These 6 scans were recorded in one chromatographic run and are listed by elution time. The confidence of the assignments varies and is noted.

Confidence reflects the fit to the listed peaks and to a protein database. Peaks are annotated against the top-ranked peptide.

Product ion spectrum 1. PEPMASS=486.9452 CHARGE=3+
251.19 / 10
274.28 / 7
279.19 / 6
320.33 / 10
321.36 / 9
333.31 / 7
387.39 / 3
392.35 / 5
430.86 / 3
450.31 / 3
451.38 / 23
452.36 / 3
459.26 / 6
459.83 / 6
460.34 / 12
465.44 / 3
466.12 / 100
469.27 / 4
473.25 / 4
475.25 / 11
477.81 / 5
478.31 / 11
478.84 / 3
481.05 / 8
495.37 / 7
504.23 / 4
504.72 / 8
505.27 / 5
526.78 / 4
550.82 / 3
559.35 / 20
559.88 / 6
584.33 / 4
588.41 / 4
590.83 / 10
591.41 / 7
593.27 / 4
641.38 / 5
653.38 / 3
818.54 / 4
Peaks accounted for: {"y2": 274.28, "y4": 504.23, "y5": 641.38, "b2": 475.25, "b3": 588.41, "b5": 818.54, "b6^2": 478.31, "precursor-18^3": 481.05}
Best hit: [TMTpro]-VAITEHTEVR
Posterior probability: 0.99
Other possibilities: none close
Precursor error: -1.7 ppm
Explained intensity: 15%
Taxon: Homo sapiens

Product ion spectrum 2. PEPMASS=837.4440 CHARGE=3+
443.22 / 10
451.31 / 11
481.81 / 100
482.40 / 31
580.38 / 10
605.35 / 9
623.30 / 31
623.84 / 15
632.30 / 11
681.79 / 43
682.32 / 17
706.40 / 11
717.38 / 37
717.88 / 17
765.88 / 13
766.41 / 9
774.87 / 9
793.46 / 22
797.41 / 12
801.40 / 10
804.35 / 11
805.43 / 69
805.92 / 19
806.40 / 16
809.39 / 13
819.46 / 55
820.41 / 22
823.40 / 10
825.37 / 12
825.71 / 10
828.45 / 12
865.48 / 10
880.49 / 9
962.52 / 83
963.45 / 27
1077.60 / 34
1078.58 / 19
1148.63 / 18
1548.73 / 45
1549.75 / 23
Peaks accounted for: {"y1": 451.31, "y2": 580.38, "y5": 865.48, "y6": 962.52, "y6^2": 481.81, "y7": 1077.60, "y8": 1148.63, "b3": 605.35, "b5": 793.46, "b6": 880.49, "b11^2": 632.30, "b12^2": 681.79, "b13^2": 717.38, "b14": 1548.73, "b14^2": 774.87, "b15^2": 823.40, "b11-18^2": 623.30, "b14-18^2": 765.88, "y6+i": 963.45, "y7+i": 1078.58, "b14+i": 1549.75}
Best hit: [TMTpro]-QATSTSGPASAVADPPSTEK[TMTpro]
Posterior probability: 0.99
Other possibilities: none close
Precursor error: -2.2 ppm
Explained intensity: 61%
Taxon: Homo sapiens

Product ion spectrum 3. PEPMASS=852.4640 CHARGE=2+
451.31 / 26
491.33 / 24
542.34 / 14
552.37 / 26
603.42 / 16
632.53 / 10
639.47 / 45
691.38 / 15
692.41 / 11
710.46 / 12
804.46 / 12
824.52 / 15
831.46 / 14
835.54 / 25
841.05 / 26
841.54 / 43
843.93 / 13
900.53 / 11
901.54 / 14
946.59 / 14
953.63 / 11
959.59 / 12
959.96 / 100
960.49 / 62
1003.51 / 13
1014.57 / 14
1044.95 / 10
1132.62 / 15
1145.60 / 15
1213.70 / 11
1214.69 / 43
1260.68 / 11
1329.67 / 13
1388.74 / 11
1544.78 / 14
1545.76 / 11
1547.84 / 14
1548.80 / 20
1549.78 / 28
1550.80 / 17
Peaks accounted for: {"y5": 542.34, "y9": 900.53, "y12": 1213.70, "b2": 491.33, "b4": 691.38, "b5": 804.46}
Best hit: [TMTpro]-ADAEIASSLPAAQR
Posterior probability: 0.90
Other possibilities: none close
Precursor error: -2.3 ppm
Explained intensity: 10%
Taxon: Homo sapiens

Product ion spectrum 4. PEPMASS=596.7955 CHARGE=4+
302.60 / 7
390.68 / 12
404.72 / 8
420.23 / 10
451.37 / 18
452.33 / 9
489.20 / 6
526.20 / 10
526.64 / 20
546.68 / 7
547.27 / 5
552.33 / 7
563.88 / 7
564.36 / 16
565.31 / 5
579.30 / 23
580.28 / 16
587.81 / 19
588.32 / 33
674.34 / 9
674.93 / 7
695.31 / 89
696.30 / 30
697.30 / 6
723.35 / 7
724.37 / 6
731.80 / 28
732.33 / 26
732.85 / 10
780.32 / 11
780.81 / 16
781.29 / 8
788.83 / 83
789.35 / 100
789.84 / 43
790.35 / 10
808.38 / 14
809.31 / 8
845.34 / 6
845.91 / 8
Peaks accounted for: {"y11^2": 674.34, "y12^2": 731.80, "y13^2": 789.35, "y13^3": 526.64, "y14^2": 845.91, "b1": 420.23, "b3": 695.31, "b4": 808.38, "b3+i": 696.30, "b4+i": 809.31}
Best hit: [TMTpro]-DC[Carbamidomethyl]DINDDEFLHLPAHLR
Posterior probability: 0.90
Other possibilities: none close
Precursor error: -0.9 ppm
Explained intensity: 42%
Taxon: Homo sapiens

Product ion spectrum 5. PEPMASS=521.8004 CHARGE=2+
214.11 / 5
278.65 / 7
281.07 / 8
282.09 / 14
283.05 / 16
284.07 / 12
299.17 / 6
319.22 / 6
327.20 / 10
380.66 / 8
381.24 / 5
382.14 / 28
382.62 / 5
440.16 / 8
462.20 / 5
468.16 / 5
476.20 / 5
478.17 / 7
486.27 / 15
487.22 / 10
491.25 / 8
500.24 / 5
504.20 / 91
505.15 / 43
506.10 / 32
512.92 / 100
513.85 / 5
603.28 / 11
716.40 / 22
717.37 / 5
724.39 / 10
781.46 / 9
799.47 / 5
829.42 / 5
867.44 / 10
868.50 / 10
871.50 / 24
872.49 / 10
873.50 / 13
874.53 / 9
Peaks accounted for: none
Best hit: no peptide assigned

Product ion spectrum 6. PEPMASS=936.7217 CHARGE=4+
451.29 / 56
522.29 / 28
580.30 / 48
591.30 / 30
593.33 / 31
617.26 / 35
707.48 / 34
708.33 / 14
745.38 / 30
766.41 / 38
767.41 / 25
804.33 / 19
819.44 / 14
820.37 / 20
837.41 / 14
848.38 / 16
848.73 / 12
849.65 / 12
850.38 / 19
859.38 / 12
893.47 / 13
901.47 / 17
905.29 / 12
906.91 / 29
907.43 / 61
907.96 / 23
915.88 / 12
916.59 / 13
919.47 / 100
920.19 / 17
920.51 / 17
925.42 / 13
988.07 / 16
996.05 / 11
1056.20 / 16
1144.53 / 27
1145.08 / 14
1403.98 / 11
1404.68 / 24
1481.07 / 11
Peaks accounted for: {"y1": 451.29, "y2": 580.30, "y3": 766.41, "y4": 837.41, "y12^2": 849.65, "b5": 819.44, "b14^2": 915.88, "b23^2": 1403.98, "y4-17": 820.37, "b14-18^2": 906.91, "a10": 1404.68}
Best hit: [TMTpro]-AVTNEPEEEELATLSEEEIAM[Oxidation]AVTAWEK[TMTpro]
Posterior probability: 0.90
Other possibilities: none close
Precursor error: -1.5 ppm
Explained intensity: 29%
Taxon: Homo sapiens

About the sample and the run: Sample source (organism): Homo sapiens. Chemical proteomic (activity-based protein profiling) study of bicyclopyrrolidine acrylamide stereoprobes to find proteins they engage stereoselectively in human cancer cells, leading to a TRMT112 ligand that acts only in the METTL5 complex. These runs are fractions of one TMT multiplex from protein-directed ABPP in Ramos cells pretreated with non-alkyne competitors or DMSO and then with stereomatched alkyne probes. Sample details: strain: Ramos; material: cells; extract: streptavidin enrichment of probe-labelled proteins (protein-directed ABPP); method: TMT multiplex, MS3, Orbitrap; multiplexed conditions: DMSO or competitors FWG-1A, FWG-1B, FWG-2A, FWG-2B (50 µM, 3 h) followed by alkyne probes FWG-3A, FWG-3B, FWG-4A, FWG-4B (10 µM, 1 h); fraction: 05. Protein digestion was performed with trypsin. Fragmentation | CID. Fragment m/z values are accurate only to about 0.5.